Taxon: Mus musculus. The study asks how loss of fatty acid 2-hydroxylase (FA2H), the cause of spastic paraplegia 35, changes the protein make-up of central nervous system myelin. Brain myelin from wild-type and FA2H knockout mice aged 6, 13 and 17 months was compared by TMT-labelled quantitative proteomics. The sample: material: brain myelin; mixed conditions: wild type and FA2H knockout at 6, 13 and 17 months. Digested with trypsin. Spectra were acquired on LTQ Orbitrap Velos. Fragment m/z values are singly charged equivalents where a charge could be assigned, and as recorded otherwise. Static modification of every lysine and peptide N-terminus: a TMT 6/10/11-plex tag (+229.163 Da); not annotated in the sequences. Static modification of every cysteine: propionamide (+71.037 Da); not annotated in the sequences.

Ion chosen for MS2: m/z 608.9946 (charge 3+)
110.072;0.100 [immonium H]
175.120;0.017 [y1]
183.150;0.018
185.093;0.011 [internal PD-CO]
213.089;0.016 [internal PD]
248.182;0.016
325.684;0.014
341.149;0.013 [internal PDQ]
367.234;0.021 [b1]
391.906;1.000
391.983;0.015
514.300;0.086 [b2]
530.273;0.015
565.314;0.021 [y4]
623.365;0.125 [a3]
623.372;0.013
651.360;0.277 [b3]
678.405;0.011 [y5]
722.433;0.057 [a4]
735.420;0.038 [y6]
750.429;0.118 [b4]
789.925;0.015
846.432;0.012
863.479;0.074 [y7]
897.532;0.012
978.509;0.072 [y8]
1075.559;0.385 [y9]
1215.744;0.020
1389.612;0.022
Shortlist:
#1 HFHVPDQGINIYR | almost certain
Explained intensity: 55%
Cleavages seen: 10 of 12
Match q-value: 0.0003
Protein match: Actin-binding LIM protein 1 (Ablim1, Q8K4G5)
Species: Mus musculus
Neutral mass: 1823.962 Da
Order not fixed by the main ion series: N10-Y12